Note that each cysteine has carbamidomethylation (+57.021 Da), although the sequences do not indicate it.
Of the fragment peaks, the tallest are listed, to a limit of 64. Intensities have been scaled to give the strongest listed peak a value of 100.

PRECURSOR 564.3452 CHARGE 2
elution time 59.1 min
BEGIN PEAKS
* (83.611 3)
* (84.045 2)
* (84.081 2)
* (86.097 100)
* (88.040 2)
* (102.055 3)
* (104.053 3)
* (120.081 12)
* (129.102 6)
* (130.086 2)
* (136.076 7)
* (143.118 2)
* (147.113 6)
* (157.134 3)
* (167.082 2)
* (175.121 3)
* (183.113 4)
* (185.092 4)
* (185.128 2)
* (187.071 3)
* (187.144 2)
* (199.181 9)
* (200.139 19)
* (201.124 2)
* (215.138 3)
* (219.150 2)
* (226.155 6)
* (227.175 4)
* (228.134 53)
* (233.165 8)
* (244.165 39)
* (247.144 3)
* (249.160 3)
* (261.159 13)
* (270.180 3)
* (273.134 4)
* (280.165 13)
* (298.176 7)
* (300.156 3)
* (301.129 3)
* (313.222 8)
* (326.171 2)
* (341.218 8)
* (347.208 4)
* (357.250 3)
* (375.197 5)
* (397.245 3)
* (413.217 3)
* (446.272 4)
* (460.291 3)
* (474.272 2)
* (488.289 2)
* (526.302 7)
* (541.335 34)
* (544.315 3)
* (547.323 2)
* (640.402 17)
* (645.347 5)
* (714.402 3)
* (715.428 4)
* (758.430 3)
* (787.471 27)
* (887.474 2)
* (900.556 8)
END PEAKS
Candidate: GGIIFVPSIPK
Probability correct: 0.99
Molecular formula: C55H90N12O13 | Calculated mass: 1126.6750 Da | Precursor error: +0.7 ppm | Intensity explained: 81% | Backbone bonds with an ion: 7 of 10 | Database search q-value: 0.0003 | Taxon: Psylliodes chrysocephalus | Observed mass: 1126.676 Da | Order taken from the database: G1-I3, P7-S8
Ion assignments:
* 84.081 = Imm-K-NH3
* 86.097 = Imm-L/I
* 120.081 = Imm-F
* 129.102 = y1-H2O
* 130.086 = y1-NH3
* 147.113 = y1
* 167.082 = internal-PS-H2O
* 183.113 = internal-SI-H2O
* 185.092 = internal-PS
* 199.181 = internal-II-CO
* 200.139 = a3
* 201.124 = internal-SI
* 219.150 = internal-FV-CO
* 226.155 = y2-H2O
* 227.175 = internal-II
* 228.134 = b3
* 233.165 = internal-IF-CO
* 244.165 = y2
* 247.144 = internal-FV
* 261.159 = internal-IF
* 280.165 = internal-PSI-H2O
* 298.176 = internal-PSI
* 313.222 = a4
* 341.218 = b4
* 357.250 = y3
* 397.245 = internal-VPSI
* 460.291 = a5
* 488.289 = b5
* 541.335 = y5
* 640.402 = y6
* 787.471 = y7
* 900.556 = y8

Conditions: Source species: Psylliodes chrysocephalus. Recorded for this sample: material: whole body, adult females (pool of 4). The digest was prepared with trypsin. Spectra were acquired by HCD fragmentation; the instrument was Q Exactive.